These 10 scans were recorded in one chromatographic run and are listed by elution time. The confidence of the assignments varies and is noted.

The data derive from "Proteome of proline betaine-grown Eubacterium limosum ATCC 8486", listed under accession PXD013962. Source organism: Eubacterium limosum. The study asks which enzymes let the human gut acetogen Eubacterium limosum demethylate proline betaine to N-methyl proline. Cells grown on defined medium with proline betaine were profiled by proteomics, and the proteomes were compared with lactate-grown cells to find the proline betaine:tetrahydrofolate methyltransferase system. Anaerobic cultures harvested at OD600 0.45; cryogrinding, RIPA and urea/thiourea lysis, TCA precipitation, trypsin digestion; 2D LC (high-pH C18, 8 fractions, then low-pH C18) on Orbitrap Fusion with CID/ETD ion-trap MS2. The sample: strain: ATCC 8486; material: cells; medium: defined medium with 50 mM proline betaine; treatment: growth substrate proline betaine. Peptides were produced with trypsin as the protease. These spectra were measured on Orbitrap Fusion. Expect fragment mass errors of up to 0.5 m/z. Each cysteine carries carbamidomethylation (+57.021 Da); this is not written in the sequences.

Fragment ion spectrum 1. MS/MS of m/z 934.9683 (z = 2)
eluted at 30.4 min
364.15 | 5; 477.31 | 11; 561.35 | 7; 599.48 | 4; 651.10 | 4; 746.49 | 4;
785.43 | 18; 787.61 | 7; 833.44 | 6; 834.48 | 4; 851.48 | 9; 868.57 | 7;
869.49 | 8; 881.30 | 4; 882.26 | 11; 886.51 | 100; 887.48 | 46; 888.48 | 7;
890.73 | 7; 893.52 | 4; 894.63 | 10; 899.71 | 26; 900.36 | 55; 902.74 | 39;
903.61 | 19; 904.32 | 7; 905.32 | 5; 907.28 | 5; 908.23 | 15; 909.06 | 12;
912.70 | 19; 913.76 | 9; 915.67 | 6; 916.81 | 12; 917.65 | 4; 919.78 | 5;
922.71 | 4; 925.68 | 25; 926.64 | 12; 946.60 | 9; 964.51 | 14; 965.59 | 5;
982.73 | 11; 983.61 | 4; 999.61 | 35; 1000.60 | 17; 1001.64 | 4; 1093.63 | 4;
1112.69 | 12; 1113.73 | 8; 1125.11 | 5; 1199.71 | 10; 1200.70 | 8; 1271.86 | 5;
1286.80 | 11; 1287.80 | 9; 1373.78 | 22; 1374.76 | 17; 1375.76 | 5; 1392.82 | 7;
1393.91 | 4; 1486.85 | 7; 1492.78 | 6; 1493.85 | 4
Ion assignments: b_3-H2O (364.15) | b_4-H2O (477.31) | y_5 (561.35) | y_15 2+ (787.61) | b_8-H2O (851.48) | y_8-H2O (868.57) | b_8 (869.49) | y_8 (886.51) | y_8 iso1 (887.48) | parent-H2O 2+ (925.68) | b_9-H2O (964.51) | b_9-H2O iso1 (965.59) | y_9 (999.61) | y_9 iso1 (1000.60) | y_10 (1112.69) | y_10 iso1 (1113.73) | y_11 (1199.71) | y_11 iso1 (1200.70) | y_12 (1286.80) | y_12 iso1 (1287.80) | y_13 (1373.78) | y_13 iso1 (1374.76) | y_14 (1486.85)
Peptide matches:
* M[+15.9949]FSISSSIIPVEYGGHK at M+1, probability 99%
PTMs: oxidation on M1

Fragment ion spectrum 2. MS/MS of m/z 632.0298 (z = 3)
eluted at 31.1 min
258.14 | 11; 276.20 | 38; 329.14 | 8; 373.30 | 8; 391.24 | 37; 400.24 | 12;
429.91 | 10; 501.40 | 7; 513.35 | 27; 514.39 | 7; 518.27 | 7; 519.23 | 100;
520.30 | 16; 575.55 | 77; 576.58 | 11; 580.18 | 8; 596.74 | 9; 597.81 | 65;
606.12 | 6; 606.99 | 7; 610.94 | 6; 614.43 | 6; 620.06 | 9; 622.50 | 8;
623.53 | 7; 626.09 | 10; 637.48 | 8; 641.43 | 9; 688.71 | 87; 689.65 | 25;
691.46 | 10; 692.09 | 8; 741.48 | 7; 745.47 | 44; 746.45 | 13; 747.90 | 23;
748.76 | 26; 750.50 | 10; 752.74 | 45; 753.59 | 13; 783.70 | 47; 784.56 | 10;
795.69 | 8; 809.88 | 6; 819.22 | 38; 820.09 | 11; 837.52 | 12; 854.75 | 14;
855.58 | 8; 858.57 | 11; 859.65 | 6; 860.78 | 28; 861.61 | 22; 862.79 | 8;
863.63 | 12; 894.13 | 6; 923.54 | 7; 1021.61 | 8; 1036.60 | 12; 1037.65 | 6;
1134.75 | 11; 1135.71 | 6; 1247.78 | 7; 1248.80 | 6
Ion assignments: b_3 (258.14) | y_2 (276.20) | b_4 (329.14) | y_6 2+ or y_3-H2O (373.30) | y_3 (391.24) | b_5 (400.24) | y_7 2+ (429.91) | y_4-H2O (501.40) | b_6 (513.35) | b_6 iso1 (514.39) | y_4 (519.23) | y_4 iso1 (520.30) | b_12 2+ (575.55) | y_5-H2O (614.43) | parent-H2O 3+ (626.09) | b_7 (641.43) | b_14 2+ (688.71) | y_12 2+ (691.46) | y_6 (745.47) | y_6 iso1 (746.45) | y_13 2+ (747.90) | b_15 2+ (752.74) | y_14 2+ (783.70) | y_15 2+ (819.22) | y_16 2+ (854.75) | y_7 (858.57) | y_7 iso1 (859.65) | b_17 2+ (860.78) | b_10 (923.54) | b_11 (1036.60) | b_11 iso1 (1037.65)
Peptide matches:
* DAAAALKPGQILLLQN[+0.9840]TR, probability 95%
PTMs: deamidation on N16 | Precursor error: -0.4 ppm | Source protein: Phosphoglycerate kinase (pgk, A0ABT5URA6)

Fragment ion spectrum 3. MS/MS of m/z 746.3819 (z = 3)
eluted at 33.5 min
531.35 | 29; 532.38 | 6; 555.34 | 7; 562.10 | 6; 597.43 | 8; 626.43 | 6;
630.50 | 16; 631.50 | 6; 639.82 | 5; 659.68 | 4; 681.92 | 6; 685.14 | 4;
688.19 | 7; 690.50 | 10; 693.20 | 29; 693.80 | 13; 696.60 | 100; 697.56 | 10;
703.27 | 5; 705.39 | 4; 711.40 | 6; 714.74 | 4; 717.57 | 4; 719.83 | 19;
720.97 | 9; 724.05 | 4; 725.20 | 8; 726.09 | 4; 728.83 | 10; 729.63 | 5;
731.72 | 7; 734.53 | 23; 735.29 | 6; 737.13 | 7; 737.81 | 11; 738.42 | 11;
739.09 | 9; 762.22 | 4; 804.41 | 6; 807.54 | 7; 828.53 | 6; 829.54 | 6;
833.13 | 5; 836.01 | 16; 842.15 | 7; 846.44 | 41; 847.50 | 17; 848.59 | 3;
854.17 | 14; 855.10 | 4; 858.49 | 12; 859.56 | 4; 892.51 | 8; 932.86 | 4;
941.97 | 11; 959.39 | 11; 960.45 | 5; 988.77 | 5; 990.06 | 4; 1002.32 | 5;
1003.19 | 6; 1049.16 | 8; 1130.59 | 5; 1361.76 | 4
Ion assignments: y_5 (531.35) | y_5 iso1 (532.38) | b_5 (555.34) | b_6 (626.43) | y_6 (630.50) | y_6 iso1 (631.50) | b_13 2+ (690.50) | y_13 2+ (696.60) | b_14-H2O 2+ (737.81) | b_15 2+ (804.41) | b_8-H2O (828.53) | y_16 2+ (842.15) | b_8 (846.44) | b_8 iso1 (847.50) | b_16 2+ (854.17) | y_8 (858.49) | y_8 iso1 (859.56) | y_18 2+ (941.97) | b_18 2+ or y_9 (959.39)
Peptide matches:
* QLLAEAGYPN[+0.9840]GYTIDVPLSSK, probability 85%
* something else, probability 15%
PTMs: deamidation on N10 | Precursor error: -1.1 ppm | Source protein: ABC transporter substrate-binding protein (B2M23_13675, A0AAC9QVZ9)

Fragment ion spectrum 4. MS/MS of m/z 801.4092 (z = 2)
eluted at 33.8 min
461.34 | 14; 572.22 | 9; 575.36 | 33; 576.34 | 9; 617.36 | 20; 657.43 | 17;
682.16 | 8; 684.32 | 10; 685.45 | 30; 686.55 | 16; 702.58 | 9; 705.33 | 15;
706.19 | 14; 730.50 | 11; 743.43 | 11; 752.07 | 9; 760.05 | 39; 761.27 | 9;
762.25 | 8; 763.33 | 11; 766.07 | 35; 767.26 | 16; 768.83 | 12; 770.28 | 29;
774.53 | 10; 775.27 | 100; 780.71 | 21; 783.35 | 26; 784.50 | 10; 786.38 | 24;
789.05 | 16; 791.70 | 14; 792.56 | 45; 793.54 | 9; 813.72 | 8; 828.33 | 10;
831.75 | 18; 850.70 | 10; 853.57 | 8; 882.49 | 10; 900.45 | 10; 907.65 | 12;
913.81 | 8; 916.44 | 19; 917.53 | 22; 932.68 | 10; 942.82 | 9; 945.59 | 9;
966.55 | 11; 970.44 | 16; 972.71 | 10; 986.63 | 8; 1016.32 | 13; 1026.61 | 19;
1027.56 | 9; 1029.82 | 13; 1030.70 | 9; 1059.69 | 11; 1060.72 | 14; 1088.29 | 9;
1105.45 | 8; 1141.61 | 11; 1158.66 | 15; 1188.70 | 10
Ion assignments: y_4 (461.34) | b_5 (572.22) | y_5 (575.36) | y_5 iso1 (576.34) | a_6 (657.43) | b_6 (685.45) | b_6 iso1 (686.55) | y_13 2+ (743.43) | y_8 (916.44) | b_9 (1026.61) | b_9 iso1 (1027.56) | y_10-NH3 (1141.61) | y_10 (1158.66)
Peptide matches:
* DDIVELIDINGQEK at M+1, probability 99%
PTMs: none

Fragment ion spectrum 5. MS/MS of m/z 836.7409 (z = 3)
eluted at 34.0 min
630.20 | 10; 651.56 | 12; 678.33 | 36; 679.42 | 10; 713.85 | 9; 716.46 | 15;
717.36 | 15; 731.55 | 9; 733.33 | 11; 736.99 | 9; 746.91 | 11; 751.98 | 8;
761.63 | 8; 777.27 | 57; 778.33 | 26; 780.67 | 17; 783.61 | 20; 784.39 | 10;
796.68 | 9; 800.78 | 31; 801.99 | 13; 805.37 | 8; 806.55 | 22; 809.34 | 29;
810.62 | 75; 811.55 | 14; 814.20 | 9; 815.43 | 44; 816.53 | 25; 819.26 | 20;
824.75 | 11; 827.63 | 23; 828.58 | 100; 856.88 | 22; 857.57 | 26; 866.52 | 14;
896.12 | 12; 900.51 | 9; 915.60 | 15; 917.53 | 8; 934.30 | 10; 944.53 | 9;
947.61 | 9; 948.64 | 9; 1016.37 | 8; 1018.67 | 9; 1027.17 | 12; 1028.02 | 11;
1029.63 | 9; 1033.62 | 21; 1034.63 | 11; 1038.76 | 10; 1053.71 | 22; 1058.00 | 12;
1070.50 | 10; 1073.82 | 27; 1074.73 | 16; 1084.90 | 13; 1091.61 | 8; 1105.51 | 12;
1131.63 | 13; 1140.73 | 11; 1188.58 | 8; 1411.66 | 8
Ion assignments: y_13 2+ (651.56) | y_7 (678.33) | y_7 iso1 (679.42) | y_8 (777.27) | y_8 iso1 (778.33) | b_15 2+ (809.34) | b_7 (819.26) | b_17 2+ (915.60) | y_11 (1105.51) | y_22 2+ (1140.73)
Peptide matches:
* NIIDSFEQN[+0.9840]GSPVNTIVGCGGVTK at M+1, probability 50%
* something else, probability 50%

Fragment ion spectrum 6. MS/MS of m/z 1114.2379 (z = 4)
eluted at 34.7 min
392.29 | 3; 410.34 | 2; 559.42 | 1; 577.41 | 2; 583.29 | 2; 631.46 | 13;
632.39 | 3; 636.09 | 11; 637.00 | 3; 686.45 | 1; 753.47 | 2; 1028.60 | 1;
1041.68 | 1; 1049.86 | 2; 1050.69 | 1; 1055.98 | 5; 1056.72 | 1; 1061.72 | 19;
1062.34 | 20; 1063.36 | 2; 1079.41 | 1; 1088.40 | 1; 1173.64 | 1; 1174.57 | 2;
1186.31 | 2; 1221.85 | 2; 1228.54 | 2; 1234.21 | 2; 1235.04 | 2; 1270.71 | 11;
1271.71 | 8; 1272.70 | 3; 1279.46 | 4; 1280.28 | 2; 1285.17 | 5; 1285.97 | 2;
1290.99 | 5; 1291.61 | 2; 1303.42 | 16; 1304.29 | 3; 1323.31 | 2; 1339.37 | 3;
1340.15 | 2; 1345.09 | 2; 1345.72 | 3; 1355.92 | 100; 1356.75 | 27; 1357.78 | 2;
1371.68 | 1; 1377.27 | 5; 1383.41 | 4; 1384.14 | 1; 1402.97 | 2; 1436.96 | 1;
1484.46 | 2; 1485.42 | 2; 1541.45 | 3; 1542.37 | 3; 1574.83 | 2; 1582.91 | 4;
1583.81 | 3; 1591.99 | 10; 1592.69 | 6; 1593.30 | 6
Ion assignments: y_4 (583.29) | y_10 2+ (636.09) | b_28 3+ (1061.72) | y_10 (1270.71) | y_10 iso1 (1271.71) | b_26 2+ (1484.46) | b_27 2+ (1541.45) | b_28 2+ or y_26 2+ (1591.99)
Peptide matches:
* DLVGHAMDMTPTMLNYQTHVDADSCYNTPPCYGIYICK at M+2, probability 60%
* DLVGHAMDMTPTMLN[+0.9840]YQTHVDADSCYNTPPCYGIYICK at M+1, probability 20%
* DLVGHAMDMTPTMLNYQ[+0.9840]THVDADSCYNTPPCYGIYICK at M+1, probability 5%
* something else, probability 15%
The extra dalton could be deamidation or an isotope peak.
Source protein: Phosphoserine aminotransferase (serC, A0AAC9W1M2)

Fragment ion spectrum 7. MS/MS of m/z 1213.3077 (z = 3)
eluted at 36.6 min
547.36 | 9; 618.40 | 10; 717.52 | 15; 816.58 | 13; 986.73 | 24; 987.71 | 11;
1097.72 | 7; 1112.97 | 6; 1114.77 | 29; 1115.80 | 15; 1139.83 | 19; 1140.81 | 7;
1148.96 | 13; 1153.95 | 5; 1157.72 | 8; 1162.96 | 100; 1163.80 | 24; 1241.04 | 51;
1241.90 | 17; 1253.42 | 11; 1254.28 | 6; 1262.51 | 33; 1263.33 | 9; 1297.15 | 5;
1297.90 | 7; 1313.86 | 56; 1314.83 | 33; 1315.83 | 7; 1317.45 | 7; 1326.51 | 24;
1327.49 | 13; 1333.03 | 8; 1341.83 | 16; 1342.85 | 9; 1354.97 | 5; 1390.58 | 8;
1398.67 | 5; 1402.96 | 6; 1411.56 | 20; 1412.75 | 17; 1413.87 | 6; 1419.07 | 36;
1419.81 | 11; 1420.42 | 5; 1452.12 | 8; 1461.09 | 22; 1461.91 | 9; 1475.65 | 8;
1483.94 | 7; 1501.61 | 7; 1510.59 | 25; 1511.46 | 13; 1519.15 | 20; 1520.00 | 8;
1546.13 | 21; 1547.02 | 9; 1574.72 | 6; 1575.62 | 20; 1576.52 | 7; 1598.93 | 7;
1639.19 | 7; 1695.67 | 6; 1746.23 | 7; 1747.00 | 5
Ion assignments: y_5 (547.36) | y_6 (618.40) | y_7 (717.52) | y_8 (816.58) | y_10 (986.73) | y_10 iso1 (987.71) | y_11-NH3 (1097.72) | y_11 (1114.77) | y_11 iso1 (1115.80) | b_12 (1157.72) | y_24 2+ (1162.96) | y_25 2+ (1241.04) | b_26 2+ (1262.51) | y_26 2+ (1297.90) | b_13 (1313.86) | b_13 iso1 (1314.83) | y_13 (1341.83) | y_13 iso1 (1342.85) | b_29-H2O 2+ (1402.96) | y_29 2+ (1419.07) | y_15 (1483.94) | y_31-H2O 2+ or b_31 2+ (1510.59) | y_16 (1598.93)
Peptide matches:
* ATDTVLSIGDAIRPGAN[+0.9840]ADSLDAAQVQGLVVAGELTK, probability 80%
* ATDTVLSIGDAIRPGANADSLDAAQVQGLVVAGELTK at M+1, probability 5%
The extra dalton could be deamidation or an isotope peak.

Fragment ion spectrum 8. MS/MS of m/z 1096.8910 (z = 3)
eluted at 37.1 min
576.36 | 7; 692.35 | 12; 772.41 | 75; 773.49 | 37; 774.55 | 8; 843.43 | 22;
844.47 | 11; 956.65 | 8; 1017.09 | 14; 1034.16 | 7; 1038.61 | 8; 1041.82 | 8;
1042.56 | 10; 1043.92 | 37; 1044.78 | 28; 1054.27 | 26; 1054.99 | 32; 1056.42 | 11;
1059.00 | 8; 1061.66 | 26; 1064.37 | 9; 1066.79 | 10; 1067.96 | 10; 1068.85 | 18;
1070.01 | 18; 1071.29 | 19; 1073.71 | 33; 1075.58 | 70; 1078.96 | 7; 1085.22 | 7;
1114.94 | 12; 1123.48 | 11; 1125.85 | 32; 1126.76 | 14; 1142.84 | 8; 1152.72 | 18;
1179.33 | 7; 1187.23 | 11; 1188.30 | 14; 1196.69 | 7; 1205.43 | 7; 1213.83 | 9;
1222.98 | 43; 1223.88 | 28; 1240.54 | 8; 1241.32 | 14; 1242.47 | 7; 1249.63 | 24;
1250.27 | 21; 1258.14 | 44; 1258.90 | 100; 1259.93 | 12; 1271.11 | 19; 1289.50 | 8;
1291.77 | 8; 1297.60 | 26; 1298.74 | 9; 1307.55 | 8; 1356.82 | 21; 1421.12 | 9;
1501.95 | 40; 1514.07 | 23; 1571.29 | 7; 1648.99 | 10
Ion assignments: y_4 (576.36) | y_6 (772.41) | y_6 iso1 (773.49) | y_7 (843.43) | y_7 iso1 (844.47) | y_9 (1042.56) | b_22 2+ or y_10-H2O (1123.48) | b_11 (1125.85) | b_11 iso1 (1126.76) | b_12 (1196.69) | b_24 2+ (1222.98) | b_25-H2O 2+ (1249.63) | b_25 2+ (1258.90) | b_13 (1297.60) | b_13 iso1 (1298.74) | b_26 2+ (1307.55) | b_27 2+ (1356.82) | b_29 2+ (1514.07) | b_30 2+ (1571.29)
Peptide matches:
* DMALLVAN[+0.9840]KPAATAIMTTSNMVQAAPVQWDK at M+1, probability 50%
* DMALLVANKPAATAIMTTSN[+0.9840]MVQAAPVQWDK at M+1, probability 10%
* DMALLVANKPAATAIMTTSNMVQ[+0.9840]AAPVQWDK at M+1, probability 10%
* something else, probability 30%

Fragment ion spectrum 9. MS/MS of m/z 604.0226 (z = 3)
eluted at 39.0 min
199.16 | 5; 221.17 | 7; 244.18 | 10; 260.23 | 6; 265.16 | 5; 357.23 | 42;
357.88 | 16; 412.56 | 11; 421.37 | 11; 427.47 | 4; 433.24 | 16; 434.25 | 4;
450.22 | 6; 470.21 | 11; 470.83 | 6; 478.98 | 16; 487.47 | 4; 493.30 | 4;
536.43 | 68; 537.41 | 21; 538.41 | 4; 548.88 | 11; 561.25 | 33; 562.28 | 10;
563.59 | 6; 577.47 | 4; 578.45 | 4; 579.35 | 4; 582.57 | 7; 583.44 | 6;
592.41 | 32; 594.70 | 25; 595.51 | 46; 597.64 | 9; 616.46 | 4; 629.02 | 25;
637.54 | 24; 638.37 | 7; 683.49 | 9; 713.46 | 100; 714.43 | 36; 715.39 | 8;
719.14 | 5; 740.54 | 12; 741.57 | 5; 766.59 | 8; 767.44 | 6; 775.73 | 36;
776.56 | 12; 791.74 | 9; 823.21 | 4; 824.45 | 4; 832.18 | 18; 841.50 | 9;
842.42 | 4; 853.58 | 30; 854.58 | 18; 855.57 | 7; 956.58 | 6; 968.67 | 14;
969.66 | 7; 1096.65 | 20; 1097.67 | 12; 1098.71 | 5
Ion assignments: y_4 2+ (244.18) | y_2 (260.23) | y_6 2+ (357.23) | y_7 2+ (421.37) | b_8 2+ (427.47) | y_8 2+ (478.98) | y_4 (487.47) | b_5 (536.43) | b_5 iso1 (537.41) | b_10 2+ (548.88) | y_5 (616.46) | y_11 2+ (637.54) | b_6 (683.49) | y_6 (713.46) | y_6 iso1 (714.43) | b_13 2+ (719.14) | b_7 (740.54) | b_7 iso1 (741.57) | b_14-H2O 2+ (766.59) | b_14 2+ (775.73) | b_15-H2O 2+ (823.21) | y_7-NH3 (824.45) | b_15 2+ (832.18) | y_7 (841.50) | y_7 iso1 (842.42) | b_8 (853.58) | b_8 iso1 (854.58) | y_8 (956.58) | b_9 (968.67) | b_9 iso1 (969.66) | b_10 (1096.65) | b_10 iso1 (1097.67)
Peptide matches:
* IPILVFGLDQPENILK at M+1, probability 99%
PTMs: none | Source protein: Uridylate kinase (pyrH, A0A0U3FE51)

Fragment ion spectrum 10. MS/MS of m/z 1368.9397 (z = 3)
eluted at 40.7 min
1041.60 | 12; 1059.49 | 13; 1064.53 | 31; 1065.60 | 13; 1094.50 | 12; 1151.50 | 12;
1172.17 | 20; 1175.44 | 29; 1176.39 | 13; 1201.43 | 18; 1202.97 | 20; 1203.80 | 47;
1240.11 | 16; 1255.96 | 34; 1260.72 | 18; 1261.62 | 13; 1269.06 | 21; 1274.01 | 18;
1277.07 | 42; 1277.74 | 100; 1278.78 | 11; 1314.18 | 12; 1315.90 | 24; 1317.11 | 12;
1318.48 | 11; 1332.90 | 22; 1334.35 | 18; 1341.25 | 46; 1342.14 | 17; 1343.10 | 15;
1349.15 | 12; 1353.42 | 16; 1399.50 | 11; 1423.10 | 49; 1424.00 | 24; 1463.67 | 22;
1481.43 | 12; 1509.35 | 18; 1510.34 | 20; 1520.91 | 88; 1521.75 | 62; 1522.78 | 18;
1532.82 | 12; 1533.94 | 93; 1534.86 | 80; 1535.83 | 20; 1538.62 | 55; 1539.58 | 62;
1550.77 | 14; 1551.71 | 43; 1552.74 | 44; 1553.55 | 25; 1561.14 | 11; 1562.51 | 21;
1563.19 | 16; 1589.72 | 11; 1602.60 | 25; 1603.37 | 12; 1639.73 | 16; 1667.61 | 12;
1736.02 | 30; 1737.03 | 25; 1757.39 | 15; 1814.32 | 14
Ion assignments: b_9 (1064.53) | b_9 iso1 (1065.60) | b_11 (1260.72) | b_11 iso1 (1261.62) | y_22 2+ (1277.07) | y_23 2+ (1341.25) | y_24 2+ (1423.10) | y_26 2+ (1520.91) | b_13 (1551.71) | b_13 iso1 (1552.74) | y_27 2+ (1602.60) | y_14 (1639.73) | b_30 2+ or y_30-H2O 2+ (1757.39)
Peptide matches:
* EIAQMAQEYPVYQPNN[+0.9840]GWSEQDPEDWYTAAIATMR at M+1, probability 35%
* EIAQMAQEYPVYQPN[+0.9840]NGWSEQDPEDWYTAAIATMR at M+1, probability 5%
* something else, probability 60%